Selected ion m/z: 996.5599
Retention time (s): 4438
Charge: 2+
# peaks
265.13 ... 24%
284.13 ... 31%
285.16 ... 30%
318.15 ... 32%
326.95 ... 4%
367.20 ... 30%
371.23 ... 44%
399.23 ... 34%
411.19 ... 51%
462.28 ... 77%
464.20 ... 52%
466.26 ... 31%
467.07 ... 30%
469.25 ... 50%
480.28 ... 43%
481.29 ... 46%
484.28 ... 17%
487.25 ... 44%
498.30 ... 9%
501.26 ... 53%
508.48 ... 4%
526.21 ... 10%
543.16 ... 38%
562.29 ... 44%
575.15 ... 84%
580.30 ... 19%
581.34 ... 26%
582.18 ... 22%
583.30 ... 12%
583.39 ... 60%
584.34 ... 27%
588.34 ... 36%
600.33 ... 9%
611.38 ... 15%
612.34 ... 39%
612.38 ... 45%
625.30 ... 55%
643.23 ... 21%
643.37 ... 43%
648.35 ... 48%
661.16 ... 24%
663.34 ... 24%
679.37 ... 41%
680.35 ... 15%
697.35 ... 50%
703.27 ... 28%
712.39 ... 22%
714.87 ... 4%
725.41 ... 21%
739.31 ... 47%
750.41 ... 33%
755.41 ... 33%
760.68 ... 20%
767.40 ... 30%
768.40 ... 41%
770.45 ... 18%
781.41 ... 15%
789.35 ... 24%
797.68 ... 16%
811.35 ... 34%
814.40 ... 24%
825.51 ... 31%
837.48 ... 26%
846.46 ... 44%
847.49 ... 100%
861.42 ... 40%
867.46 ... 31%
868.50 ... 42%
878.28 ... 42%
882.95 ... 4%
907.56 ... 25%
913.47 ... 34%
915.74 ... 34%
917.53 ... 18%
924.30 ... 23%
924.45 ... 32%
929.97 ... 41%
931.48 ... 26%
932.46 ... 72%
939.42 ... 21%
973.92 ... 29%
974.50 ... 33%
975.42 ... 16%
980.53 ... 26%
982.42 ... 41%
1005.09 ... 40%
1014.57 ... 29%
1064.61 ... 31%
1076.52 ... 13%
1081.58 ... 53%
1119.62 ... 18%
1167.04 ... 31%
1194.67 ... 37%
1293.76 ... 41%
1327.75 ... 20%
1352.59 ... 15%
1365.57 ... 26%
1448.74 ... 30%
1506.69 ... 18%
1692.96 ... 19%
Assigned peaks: 367.20 is y3 +YGK; 466.26 is y4 +V; 679.37 is y6 +NV; 867.46 is y8 +TS; 980.53 is y9 +I; 1081.58 is y10 +T; 1194.67 is y11 +L; 1293.76 is y12 +V; 612.34 is b6; 837.48 is y16-H2O++; 284.13 is b3-NH3; 781.41 is b8-NH3; 584.34 is a6
Possible identities:
1. NSVPTLSVLTITSNVVYGK [strong]
Modified residues: none
Calculated monoisotopic mass: 1991.0939 Da
Mass error: +5.7 ppm
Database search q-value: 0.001
Order not shown by the fragments: N1-L6, T12-S13, N14-V15, Y17-K19

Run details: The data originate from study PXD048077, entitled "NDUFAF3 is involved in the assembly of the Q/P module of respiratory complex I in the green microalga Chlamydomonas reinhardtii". The origin of the sample is Chlamydomonas reinhardtii. Sample conditions: material: purified mitochondria; extract: immunoprecipitation eluate. The sample was digested using trypsin. These spectra were measured on Q Exactive.